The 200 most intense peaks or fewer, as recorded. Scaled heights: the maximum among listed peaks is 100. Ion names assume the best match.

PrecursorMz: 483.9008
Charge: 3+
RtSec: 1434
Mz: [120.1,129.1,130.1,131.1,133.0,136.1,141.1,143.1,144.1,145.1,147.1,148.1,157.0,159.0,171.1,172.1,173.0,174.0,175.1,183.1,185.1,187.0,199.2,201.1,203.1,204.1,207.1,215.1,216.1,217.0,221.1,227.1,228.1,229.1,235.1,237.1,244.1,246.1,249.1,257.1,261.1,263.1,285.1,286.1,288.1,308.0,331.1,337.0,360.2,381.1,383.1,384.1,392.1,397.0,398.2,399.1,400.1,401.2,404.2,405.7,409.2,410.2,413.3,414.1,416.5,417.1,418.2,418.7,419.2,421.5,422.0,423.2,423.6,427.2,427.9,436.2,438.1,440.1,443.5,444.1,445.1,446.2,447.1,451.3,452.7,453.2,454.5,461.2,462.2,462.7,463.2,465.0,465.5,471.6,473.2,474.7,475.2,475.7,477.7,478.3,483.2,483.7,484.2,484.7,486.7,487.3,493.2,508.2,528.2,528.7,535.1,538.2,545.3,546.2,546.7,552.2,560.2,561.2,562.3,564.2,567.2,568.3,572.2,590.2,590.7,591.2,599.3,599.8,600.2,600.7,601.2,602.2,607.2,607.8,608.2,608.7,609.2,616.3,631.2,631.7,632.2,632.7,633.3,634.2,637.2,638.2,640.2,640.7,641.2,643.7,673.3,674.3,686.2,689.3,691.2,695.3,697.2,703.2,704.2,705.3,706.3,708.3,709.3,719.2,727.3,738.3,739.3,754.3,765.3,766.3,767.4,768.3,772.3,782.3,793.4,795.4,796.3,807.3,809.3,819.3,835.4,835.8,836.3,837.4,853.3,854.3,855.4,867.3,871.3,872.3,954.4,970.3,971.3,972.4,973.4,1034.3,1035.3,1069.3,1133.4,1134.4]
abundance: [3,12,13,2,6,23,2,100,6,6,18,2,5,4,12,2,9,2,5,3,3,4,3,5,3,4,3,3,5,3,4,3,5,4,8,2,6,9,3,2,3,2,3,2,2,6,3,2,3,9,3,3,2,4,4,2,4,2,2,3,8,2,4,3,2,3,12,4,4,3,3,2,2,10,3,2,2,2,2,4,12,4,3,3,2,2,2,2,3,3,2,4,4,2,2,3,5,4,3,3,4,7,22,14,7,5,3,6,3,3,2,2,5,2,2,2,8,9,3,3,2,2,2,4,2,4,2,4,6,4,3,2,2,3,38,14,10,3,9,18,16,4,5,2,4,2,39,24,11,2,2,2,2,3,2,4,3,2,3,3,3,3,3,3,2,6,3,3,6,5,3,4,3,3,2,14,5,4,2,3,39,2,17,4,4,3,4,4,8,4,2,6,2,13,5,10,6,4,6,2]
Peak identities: 143.1 = a2 | 835.4 = y7 | 640.2 = y10 2+ | 136.1 = imm(Y) | 147.1 = y1 | 795.4 = b7-H2O | 130.1 = y1-NH3 | 972.4 = y8 | 171.1 = b2 | 129.1 = y1-H2O | 418.2 = y7 2+ | 427.2 = y10 3+ | 246.1 = y2 | 631.2 = y10-H2O 2+ | 560.2 = y9 2+ | 738.3 = y6 | 508.2 = y4 | 796.3 = b7-H2O 13C | 973.4 = y8 13C | 331.1 = b3 | 739.3 = y6 13C
Plausible peptides:
#1 GIC[Carbamidomethyl]M[Oxidation]HPTEVYVK [99%]
Mods: carbamidomethylation on C3 and oxidation on M4
Share of listed intensity explained: 32%
Cleavages seen: 8 of 11
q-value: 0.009
Residues whose order the peaks leave open: G1-I2, T7-E8, V9-Y10

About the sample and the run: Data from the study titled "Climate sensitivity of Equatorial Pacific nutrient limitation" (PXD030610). Sample conditions: organism: marine plankton community; material: filtered near-surface seawater particles. Peptides were produced with trypsin as the protease. Instrument used: Orbitrap Fusion. Low-resolution MS/MS; allow 0.5 m/z on fragment masses.